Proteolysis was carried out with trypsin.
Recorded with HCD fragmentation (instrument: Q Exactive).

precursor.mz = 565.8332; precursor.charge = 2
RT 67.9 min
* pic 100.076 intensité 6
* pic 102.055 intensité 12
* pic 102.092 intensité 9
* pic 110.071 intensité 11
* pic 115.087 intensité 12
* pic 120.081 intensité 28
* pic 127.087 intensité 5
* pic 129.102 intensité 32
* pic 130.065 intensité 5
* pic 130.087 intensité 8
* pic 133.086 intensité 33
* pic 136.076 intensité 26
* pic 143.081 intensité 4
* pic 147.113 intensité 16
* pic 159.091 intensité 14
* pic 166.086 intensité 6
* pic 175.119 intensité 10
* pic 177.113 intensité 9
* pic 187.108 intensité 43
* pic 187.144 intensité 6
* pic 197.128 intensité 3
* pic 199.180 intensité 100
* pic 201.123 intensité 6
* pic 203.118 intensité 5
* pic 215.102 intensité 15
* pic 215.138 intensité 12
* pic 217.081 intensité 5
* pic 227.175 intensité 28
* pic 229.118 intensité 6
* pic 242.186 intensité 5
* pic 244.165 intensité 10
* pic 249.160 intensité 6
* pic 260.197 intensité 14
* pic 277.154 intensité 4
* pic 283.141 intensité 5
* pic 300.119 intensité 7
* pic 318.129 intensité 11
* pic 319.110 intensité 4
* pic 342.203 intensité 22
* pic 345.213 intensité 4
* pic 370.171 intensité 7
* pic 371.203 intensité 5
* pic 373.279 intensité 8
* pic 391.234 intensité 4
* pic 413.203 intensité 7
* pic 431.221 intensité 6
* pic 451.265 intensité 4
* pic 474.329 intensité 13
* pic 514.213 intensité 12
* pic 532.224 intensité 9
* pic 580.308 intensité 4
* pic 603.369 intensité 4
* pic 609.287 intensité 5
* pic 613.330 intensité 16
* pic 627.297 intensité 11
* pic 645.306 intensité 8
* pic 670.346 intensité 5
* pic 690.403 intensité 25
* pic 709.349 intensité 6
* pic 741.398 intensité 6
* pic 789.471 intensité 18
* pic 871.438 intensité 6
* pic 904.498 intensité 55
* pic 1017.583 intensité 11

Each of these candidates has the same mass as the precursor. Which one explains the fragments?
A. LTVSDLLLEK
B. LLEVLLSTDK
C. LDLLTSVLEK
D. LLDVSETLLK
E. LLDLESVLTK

The peptide is LLDVSETLLK (D). The b and y ion matches total 3 for A, 4 for B, 5 for C, 11 for D and 6 for E.

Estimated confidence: 0.90
Peak annotations:
102.06  immonium E
129.10  y1-H2O
130.09  y1-NH3
147.11  y1
199.18  a2
227.18  b2
242.19  y2-H2O
260.20  y2
300.12  int. SET-H2O
318.13  int. SET
342.20  b3
373.28  y3
474.33  y4
603.37  y5
690.40  y6
789.47  y7
904.50  y8
1017.58  y9